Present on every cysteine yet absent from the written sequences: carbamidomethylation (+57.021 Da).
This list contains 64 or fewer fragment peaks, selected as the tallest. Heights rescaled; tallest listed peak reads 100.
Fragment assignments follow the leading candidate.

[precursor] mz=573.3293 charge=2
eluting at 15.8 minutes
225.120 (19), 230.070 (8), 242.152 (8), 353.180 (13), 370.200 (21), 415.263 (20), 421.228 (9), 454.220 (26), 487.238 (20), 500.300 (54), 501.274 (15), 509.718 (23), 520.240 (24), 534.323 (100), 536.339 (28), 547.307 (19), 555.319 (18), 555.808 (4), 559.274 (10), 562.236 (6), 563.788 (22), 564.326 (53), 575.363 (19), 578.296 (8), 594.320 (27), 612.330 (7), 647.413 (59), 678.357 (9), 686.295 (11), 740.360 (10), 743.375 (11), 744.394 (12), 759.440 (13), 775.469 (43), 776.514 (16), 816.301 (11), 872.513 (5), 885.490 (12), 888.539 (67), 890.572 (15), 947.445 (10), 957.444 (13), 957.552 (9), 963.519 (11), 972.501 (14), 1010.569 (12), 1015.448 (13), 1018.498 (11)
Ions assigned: [(534.32, "y5"), (647.41, "y6 +L"), (775.47, "y7 +Q"), (888.54, "y8 +L"), (612.33, "b5"), (415.26, "y4-H2O"), (500.30, "y9-NH3 2+"), (353.18, "b3-H2O"), (594.32, "b5-H2O"), (564.33, "parent-H2O 2+")]
Interpretation: EQLQLTGTKK, 90%
Molecular formula: C49H88N14O17
Monoisotopic mass: 1144.6452 Da
Explained intensity: 46%
Bonds covered: 4 of 9
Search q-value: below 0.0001
From protein: (2Fe-2S)-binding domain protein (Fjoh_4202, A5FC66)
Position in protein: 113-122
Taxon: Flavobacterium johnsoniae
Residues the ladder does not order: E1-Q2, T6-K10

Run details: The sample was taken from Flavobacterium johnsoniae. Sample conditions: medium: CYE medium. Digestion was done with trypsin. Instrument = timsTOF Pro.